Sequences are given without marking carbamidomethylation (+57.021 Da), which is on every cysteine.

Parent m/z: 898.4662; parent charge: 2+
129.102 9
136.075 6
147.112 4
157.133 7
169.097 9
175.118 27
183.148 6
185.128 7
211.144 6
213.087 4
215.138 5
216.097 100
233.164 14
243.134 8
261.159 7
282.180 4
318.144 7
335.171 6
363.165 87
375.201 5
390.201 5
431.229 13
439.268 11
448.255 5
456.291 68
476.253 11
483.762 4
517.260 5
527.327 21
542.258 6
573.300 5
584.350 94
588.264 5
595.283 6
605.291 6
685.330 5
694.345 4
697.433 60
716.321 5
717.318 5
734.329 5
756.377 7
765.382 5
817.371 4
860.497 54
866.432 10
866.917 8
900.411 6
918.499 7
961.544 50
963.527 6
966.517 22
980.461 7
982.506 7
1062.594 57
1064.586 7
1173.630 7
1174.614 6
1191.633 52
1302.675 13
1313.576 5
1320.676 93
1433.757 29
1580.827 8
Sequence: TNFIEETTYLGAPAIR [confident]
Modified residues: none
Formula: C81H126N20O26
Calculated monoisotopic mass: 1794.9152 Da
Mass error: +1.5 ppm
Explained intensity: 84%
Cleavages seen: 12 of 15
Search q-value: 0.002
Measured neutral mass: 1794.918 Da
Specificity: one end was not made by the enzyme
Stretches of unproven order: T1-N2, P13-I15
Ions assigned:
b2: 216.097
y6: 584.350
y12: 1320.676
b3: 363.165
y4: 456.291
y7: 697.433
y10: 1062.594
y8: 860.497
y11: 1191.633
y9: 961.544
y13: 1433.757
y1: 175.118
y5: 527.327
int. FI-CO: 233.164
y12-H2O: 1302.675
y4-NH3: 439.268
b4: 476.253
int. AP: 169.097
y14: 1580.827
int. IE: 243.134
y11-H2O: 1173.630
int. AI: 185.128
int. AI-CO: 157.133
int. FI: 261.159
Y immonium: 136.075
a3: 335.171
b5: 605.291
y11-NH3: 1174.614
b6: 734.329
int. FIE: 390.201
b5-NH3: 588.264
int. NFI: 375.201
a4: 448.255
b6-H2O: 716.321
int. IE-CO: 215.138
b7-H2O: 817.371
int. PAI: 282.180

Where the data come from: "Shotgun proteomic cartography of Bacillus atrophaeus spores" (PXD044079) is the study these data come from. Sampled organism(s): Bacillus atrophaeus ATCC 9372. Conditions of this sample: strain: ATCC 9372; material: spores; extract: SDS-PAGE single band, trypsin digest. Protein cleavage by trypsin. The instrument used was Q Exactive HF.